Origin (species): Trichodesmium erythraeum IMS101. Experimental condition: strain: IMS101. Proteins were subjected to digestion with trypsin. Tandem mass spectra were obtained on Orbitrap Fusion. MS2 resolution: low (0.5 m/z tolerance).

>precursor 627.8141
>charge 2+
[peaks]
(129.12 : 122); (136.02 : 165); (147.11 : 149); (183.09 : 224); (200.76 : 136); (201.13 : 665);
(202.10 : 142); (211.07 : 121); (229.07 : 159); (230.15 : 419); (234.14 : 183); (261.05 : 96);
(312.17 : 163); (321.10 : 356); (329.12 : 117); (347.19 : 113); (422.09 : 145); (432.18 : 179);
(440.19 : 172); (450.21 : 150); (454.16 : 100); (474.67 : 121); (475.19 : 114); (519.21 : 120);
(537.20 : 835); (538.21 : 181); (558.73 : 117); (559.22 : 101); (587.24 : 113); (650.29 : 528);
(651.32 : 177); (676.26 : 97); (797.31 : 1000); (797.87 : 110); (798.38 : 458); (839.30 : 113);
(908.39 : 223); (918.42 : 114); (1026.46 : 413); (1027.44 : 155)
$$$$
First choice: EVTQFLSESSK
Posterior probability: 99%
PTMs: none
Intensity explained: 67%
Backbone bonds with an ion: 8 of 10
Species: Trichodesmium erythraeum
Residues the ladder does not order: E1-V2, T3-Q4
Ion assignments:
* 129.12 = y1-H2O+
* 147.11 = y1+
* 201.13 = a2+
* 211.07 = b2-H2O+
* 229.07 = b2+
* 234.14 = y2+
* 312.17 = b3-H2O+
* 321.10 = y3+
* 432.18 = y4-H2O+
* 440.19 = b4-H2O+
* 450.21 = y4+
* 519.21 = y5-H2O+
* 537.20 = y5+
* 538.21 = y5+ isotope
* 587.24 = b5-H2O+
* 650.29 = y6+
* 651.32 = y6+ isotope
* 797.31 = y7+
* 908.39 = y8-NH3+
* 1026.46 = y9+
* 1027.44 = y9+ isotope